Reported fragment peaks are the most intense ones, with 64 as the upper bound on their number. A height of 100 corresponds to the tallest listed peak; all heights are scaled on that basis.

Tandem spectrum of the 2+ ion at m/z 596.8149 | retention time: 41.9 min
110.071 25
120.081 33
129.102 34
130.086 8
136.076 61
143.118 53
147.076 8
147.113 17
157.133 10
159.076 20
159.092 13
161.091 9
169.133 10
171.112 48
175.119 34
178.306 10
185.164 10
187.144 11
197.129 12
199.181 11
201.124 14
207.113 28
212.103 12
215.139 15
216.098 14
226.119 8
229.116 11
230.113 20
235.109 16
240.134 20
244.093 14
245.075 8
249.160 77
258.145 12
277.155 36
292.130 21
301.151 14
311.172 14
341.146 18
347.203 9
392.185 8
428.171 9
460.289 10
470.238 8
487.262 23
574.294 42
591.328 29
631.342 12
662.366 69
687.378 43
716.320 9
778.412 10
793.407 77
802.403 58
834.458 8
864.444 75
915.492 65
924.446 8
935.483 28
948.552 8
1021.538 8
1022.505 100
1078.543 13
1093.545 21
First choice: VASAAMAMLTAR
ID confidence: confident, 99%
Mods: none
Chemical formula: C49H89N15O15S2
Theoretical neutral mass: 1191.6104 Da
Precursor mass error: +4.1 ppm
Explained intensity: 48%
Cleavages seen: 10 of 11
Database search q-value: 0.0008
Annotated peaks:
143.118 a(2)
159.076 int(AS)
171.112 b(2)
175.119 y(1)
187.144 int(LT-CO)
197.129 int(LT-H2O)
212.103 int(ASA-H2O)
215.139 int(LT)
230.113 int(ASA)
240.134 b(3)-H2O
258.145 b(3)
301.151 int(ASAA)
311.172 b(4)-H2O
347.203 y(3)
460.289 y(4)
574.294 y(5)-NH3
591.328 y(5)
662.366 y(6)
793.407 y(7)
864.444 y(8)
935.483 y(9)
1022.505 y(10)
1093.545 y(11)

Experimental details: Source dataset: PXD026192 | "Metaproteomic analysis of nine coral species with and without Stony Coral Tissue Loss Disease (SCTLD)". Metaproteomic survey of the coral holobiont in nine reef-building coral species sampled as apparently healthy colonies or colonies with Stony Coral Tissue Loss Disease (SCTLD), to find molecular traits of disease progression shared across species. The runs here cover six species. Recorded for this sample: organism: Pseudodiploria strigosa; material: coral nubbin (tissue with skeleton). The digest was prepared with trypsin. The instrument in this experiment was Orbitrap Fusion Lumos.